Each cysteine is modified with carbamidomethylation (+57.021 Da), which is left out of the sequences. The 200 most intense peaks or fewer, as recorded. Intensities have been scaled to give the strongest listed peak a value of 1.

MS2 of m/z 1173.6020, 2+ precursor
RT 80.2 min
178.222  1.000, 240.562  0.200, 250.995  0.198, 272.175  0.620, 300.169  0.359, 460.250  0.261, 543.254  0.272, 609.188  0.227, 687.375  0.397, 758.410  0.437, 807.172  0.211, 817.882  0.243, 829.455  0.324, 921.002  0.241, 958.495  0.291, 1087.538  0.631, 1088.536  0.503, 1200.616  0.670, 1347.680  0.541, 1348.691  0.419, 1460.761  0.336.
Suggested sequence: WIETQDLLFIEEAAGGLGVER (0.99)
Calculated monoisotopic mass: 2345.1903 Da | Precursor error: -0.4 ppm | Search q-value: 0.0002 | From protein: Fatty acid synthase (MSMEI_4637, I7GCU8) | Residues: 1679-1699 | Precursor neutral mass: 2345.189 Da | Order taken from the database: W1-I2, E3-L7, G15-L17, G18-R21
Interpreted peaks: 272.175 = a2; 300.169 = b2; 460.250 = y4; 687.375 = y7; 758.410 = y8; 829.455 = y9; 958.495 = y10; 1087.538 = y11; 1088.536 = y11 iso1; 1200.616 = y12; 1347.680 = y13; 1348.691 = y13 iso1; 1460.761 = y14

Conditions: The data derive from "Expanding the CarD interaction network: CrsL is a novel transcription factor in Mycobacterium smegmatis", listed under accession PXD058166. Organism of origin: Mycolicibacterium smegmatis. Recorded for this sample: material: cells; genotype: CarD-FLAG; treatment: anhydrotetracycline induction; dose: 1 ng/mL anhydrotetracycline; time: exponential phase (6 h); medium: Middlebrook 7H9 with 0.2% glycerol and 0.05% Tween 80; extract: anti-FLAG immunoprecipitation eluate. Protease: trypsin. Recorded with HCD fragmentation (instrument: Orbitrap Fusion Lumos).